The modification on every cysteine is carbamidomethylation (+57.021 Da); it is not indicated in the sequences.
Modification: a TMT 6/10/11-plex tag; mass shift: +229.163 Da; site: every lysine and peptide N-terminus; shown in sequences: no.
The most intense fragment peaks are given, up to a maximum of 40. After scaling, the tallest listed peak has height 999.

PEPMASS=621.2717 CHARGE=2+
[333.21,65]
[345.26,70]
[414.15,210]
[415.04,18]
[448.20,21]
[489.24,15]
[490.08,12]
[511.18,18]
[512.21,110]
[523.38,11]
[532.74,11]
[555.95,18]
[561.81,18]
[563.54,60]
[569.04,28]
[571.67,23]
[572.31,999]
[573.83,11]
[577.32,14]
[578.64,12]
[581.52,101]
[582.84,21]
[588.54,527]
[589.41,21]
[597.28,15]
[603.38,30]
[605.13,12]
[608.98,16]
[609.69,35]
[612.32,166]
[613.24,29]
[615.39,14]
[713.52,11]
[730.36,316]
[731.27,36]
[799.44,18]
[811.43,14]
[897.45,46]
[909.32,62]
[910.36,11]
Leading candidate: DS[Phospho]PGQDASR [near certain]
Mods: phosphorylation on S2 | Formula: C43[13C]4H78N14[15N]O22P | Monoisotopic mass: 1240.5288 Da | Precursor mass error: +0.0 ppm | Intensity explained: 67% | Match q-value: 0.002 | Protein match: APC membrane recruitment protein 2 (Amer2, Q8CCJ4) | Protein's organism: Mus musculus | Peptide ends: one end was not made by the enzyme | Residues whose order the peaks leave open: P3-Q5, A7-R9
Assigned peaks: y3 (333.21) | b1 (345.26) | b2-H3PO4 (414.15) | b2-H3PO4 isotope (415.04) | y4 (448.20) | b2 (512.21) | parent-H3PO4(2+) (572.31) | parent-H2O(2+) (612.32) | y7 (730.36) | y7 isotope (731.27) | y8-H3PO4 (799.44) | b6-H3PO4 (811.43) | y8 (897.45) | b6 (909.32) | b6 isotope (910.36)

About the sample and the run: The specimen is from Mus musculus. Recorded for this sample: material: striatum; treatment: L-DOPA; extract: phosphopeptide enrichment (Fe-NTA). Proteins were digested with trypsin. Peptides were fragmented with CID and the spectra were recorded on Orbitrap Fusion. Fragment m/z values are accurate only to about 0.5.